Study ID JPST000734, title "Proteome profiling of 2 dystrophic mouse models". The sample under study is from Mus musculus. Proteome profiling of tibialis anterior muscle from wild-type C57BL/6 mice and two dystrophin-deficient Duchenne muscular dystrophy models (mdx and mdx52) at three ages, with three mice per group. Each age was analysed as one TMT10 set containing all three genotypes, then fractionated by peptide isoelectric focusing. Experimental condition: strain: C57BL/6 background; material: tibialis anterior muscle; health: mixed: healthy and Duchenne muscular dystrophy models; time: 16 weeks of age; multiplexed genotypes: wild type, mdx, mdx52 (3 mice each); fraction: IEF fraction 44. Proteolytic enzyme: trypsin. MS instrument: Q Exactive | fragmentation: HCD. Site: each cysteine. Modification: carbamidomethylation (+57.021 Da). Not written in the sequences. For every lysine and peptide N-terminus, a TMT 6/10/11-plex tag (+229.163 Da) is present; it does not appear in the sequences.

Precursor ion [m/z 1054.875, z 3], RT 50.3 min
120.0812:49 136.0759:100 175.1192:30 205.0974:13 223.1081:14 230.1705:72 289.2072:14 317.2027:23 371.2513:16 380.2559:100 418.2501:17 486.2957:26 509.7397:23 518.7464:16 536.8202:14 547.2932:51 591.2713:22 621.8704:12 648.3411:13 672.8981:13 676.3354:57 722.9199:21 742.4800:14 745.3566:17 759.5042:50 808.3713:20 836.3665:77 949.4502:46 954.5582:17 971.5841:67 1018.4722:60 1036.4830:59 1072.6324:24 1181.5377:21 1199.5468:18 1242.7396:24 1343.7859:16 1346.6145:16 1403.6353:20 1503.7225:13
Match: STEECLSYFGVSETTGLTPDQVKR [high]
Formula: C131[13C]8H222N32[15N]2O47S | Theoretical neutral mass: 3161.5956 Da | Matched intensity: 90% | Organism: Mus musculus | Neutral mass: 3161.603 Da | Order taken from the database: V11-E13, G16-L17, P19-D20, Q21-K23
Fragment annotation:
imm F: 120.08
imm Y: 136.08
y1+: 175.12
FG internal: 205.10
whole tag: 230.17
a1+: 289.21
b1+: 317.20
y4++: 380.26
b2+: 418.25
y6++: 486.30
y7++: 536.82
b3+: 547.29
y9++: 621.87
a4+: 648.34
b4+: 676.34
y11++: 722.92
y4-NH3+: 742.48
y4+: 759.50
a5+: 808.37
b5+: 836.37
b6+: 949.45
y6-NH3+: 954.56
y6+: 971.58
b7-H2O+: 1018.47
b7+: 1036.48
y7+: 1072.63
b8-H2O+: 1181.54
b8+: 1199.55
y9+: 1242.74
y10+: 1343.79
b9+: 1346.61
b10+: 1403.64